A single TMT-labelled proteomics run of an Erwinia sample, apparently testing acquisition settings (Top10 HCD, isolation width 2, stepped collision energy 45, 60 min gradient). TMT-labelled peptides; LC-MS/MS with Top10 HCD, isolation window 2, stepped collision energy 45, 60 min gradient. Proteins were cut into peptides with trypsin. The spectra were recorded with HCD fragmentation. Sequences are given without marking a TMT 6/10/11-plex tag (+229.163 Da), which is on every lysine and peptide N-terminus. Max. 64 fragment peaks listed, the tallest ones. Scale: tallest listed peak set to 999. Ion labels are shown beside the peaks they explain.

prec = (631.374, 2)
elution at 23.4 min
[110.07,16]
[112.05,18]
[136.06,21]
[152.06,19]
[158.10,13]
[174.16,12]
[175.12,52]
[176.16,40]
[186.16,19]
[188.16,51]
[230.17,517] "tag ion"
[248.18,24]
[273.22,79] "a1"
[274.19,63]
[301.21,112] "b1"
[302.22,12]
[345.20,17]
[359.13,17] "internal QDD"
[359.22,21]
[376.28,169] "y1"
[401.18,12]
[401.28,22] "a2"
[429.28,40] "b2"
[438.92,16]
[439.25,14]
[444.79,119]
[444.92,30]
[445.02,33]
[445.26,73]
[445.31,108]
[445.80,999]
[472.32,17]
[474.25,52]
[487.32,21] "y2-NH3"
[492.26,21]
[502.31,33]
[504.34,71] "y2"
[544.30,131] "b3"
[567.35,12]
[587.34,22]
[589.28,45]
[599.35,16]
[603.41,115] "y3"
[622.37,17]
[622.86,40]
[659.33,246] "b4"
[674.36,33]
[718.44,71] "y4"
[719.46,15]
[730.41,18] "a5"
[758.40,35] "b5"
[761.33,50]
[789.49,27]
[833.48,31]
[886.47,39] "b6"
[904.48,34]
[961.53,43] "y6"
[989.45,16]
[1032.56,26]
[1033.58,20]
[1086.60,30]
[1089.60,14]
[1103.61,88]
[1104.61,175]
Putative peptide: AQDDVQK (90%)
Modifications: only the fixed ones
Chemical formula: C48[13C]8H94N12[15N]2O18
Calculated monoisotopic mass: 1260.7080 Da
Backbone bonds with an ion: 6 of 6
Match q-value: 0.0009
Order not fixed by the main ion series: none